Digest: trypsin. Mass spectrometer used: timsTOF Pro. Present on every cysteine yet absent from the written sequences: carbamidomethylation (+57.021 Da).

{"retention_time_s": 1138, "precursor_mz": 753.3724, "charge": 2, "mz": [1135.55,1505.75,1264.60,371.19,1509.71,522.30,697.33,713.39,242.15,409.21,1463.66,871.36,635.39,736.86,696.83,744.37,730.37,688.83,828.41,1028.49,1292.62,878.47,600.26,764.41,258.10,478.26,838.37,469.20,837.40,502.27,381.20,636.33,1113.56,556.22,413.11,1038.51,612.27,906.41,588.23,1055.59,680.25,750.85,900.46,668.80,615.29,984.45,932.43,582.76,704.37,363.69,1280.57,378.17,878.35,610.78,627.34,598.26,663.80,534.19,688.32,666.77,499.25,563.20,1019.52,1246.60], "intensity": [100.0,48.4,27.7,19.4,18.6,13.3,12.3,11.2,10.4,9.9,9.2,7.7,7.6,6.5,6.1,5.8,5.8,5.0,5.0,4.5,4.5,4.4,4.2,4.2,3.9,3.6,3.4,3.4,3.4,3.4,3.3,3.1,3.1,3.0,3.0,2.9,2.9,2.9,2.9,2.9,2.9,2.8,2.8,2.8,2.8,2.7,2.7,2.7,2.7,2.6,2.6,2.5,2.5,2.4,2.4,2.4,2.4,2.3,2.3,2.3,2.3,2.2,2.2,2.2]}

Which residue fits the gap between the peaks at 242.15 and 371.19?
The residue mass of glutamate (E) is 129.04, which matches the gap of 129.04.

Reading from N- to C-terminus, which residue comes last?
R = arginine.

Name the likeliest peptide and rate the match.
IQEPCNEILFSR (0.99)

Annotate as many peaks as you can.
[(1135.55, "y9"), (1264.60, "y10"), (371.19, "b3"), (522.30, "y4"), (242.15, "b2"), (871.36, "b7"), (635.39, "y5"), (696.83, "y11(2+)"), (744.37, "precursor-18(2+)"), (878.47, "y7"), (1038.51, "y8"), (984.45, "b8"), (688.32, "y11-17(2+)"), (1246.60, "y10-18")]

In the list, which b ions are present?
b2, b3, b7 and b8.

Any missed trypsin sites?
No missed sites.